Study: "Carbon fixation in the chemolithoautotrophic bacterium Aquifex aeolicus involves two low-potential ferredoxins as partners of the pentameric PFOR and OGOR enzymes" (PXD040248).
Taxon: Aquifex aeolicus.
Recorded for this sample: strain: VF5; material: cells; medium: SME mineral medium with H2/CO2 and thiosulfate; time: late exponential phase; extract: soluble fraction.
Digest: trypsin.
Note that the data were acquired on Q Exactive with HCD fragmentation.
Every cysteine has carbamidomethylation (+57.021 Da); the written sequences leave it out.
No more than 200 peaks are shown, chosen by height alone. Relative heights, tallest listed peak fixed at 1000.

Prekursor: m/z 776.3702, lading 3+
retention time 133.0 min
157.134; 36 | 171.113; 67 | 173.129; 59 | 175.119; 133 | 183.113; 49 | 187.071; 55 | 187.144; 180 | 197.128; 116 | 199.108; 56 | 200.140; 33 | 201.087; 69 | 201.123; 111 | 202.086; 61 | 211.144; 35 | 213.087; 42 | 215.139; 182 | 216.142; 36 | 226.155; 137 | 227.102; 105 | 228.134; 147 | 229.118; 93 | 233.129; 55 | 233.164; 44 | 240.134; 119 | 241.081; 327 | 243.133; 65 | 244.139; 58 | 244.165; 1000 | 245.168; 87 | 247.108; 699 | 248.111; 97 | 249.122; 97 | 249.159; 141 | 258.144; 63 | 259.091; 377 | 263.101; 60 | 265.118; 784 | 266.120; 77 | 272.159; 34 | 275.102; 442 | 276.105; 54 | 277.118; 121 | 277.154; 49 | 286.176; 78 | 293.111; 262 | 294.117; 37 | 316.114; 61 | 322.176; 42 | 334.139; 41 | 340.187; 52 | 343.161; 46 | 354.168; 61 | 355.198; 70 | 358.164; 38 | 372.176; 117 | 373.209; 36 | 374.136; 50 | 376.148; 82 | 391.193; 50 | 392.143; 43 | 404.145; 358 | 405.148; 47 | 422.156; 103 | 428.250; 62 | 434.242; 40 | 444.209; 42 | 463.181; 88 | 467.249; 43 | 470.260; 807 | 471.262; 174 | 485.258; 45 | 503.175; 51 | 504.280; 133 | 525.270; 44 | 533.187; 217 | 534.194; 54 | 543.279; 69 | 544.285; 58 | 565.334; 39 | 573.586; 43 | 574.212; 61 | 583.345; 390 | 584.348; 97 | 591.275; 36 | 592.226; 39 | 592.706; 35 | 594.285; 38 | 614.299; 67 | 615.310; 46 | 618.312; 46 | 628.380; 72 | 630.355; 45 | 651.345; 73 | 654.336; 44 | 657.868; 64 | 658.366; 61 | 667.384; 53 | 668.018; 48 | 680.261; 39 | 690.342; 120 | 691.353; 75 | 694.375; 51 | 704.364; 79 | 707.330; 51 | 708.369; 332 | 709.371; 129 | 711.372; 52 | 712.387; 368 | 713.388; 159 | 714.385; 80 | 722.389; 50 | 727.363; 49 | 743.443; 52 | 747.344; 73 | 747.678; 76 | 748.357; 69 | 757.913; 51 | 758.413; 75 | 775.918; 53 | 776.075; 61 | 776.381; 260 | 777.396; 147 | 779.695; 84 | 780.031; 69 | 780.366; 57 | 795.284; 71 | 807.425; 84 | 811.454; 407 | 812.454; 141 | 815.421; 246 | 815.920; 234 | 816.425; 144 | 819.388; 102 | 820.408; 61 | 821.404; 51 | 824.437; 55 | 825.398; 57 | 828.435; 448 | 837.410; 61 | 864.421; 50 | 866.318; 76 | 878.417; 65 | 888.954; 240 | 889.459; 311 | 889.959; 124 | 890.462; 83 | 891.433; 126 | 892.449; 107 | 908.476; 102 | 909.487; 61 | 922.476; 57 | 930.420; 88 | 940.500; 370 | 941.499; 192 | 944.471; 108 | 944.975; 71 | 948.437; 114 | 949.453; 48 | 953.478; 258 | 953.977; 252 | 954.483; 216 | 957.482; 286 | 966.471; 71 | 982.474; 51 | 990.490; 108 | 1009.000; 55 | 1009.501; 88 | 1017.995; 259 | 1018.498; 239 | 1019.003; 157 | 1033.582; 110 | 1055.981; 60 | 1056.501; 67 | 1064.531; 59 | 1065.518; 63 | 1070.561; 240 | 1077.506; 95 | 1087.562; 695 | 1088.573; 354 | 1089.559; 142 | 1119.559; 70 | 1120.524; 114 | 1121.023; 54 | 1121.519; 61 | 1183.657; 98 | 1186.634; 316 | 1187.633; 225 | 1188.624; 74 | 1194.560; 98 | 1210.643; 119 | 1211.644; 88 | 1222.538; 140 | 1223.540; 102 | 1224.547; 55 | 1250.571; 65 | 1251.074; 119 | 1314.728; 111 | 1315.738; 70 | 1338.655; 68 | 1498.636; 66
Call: EYEEFDAEKVFEVELPEPK
Match confidence: confident
Modified residues: none
Calculated monoisotopic mass: 2326.0893 Da
Cleavages seen: 16 of 18
Source protein: Hydrogenase expression/formation protein HypD (hypD, O67225)
Position in protein: 306-324
Observed mass: 2326.089 Da
Stretches of unproven order: E1-Y2, P18-K19
Assigned peaks:
y2+ 244.165
y3+ 373.209
y4+ 470.260
y5+ 583.345
y6+ 712.387
y7+ 811.454
y8+ 940.500
y9+ 1087.562
y10+ 1186.634
y11+ 1314.728
y11++ 657.868
y12++ 722.389
y13++ 757.913
y14++ 815.421
y15++ 888.954
y16++ 953.478
y17++ 1017.995
b2+ 293.111
b3+ 422.156
y2-H2O+ 226.155
y3-H2O+ 355.198
y5-H2O+ 565.334
y6-H2O+ 694.375
y16-H2O++ 944.471
y17-H2O++ 1009.000
b2-H2O+ 275.102
b3-H2O+ 404.145
b4-H2O+ 533.187
b5-H2O+ 680.261
b6-H2O+ 795.284
b7-H2O+ 866.318
b12-H2O+ 1498.636
a2+ 265.118
internal DA 187.071
internal PE-CO 199.108
internal AE 201.087
internal EV-CO 201.123
internal LP 211.144
internal EL-CO 215.139
internal PE 227.102
internal EV 229.118
internal EK-H2O 240.134
internal EE-H2O 241.081
internal EL 243.133
internal EF-CO 249.122
internal EK 258.144
internal EE 259.091
internal FD 263.101
internal EF 277.118
internal DAE 316.114
internal ELP-H2O 322.176
internal FDA 334.139
internal ELP 340.187
internal EFD-H2O 374.136
internal EFD 392.143
internal AEKV 428.250
internal DAEK 444.209
internal EFDA 463.181
internal EKVF 504.280
internal EL-CO iso1 216.142
y2+ iso1 245.168
a2+ iso1 266.120
b2-H2O+ iso1 276.105
b2+ iso1 294.117
b3-H2O+ iso1 405.148
y4+ iso1 471.262
b4-H2O+ iso1 534.194
y5+ iso1 584.348
y11++ iso1 658.366
y6+ iso1 713.388
y6+ iso2 714.385
y13++ iso1 758.413
y7+ iso1 812.454
y14++ iso1 815.920
y14++ iso2 816.425
y15++ iso1 889.459
y15++ iso2 889.959
y15++ iso3 890.462
y8+ iso1 941.499
y16-H2O++ iso1 944.975
y16++ iso1 953.977
y16++ iso2 954.483
y17-H2O++ iso1 1009.501
y17++ iso1 1018.498
y17++ iso2 1019.003
y9+ iso1 1088.573
y10+ iso1 1187.633
y11+ iso1 1315.738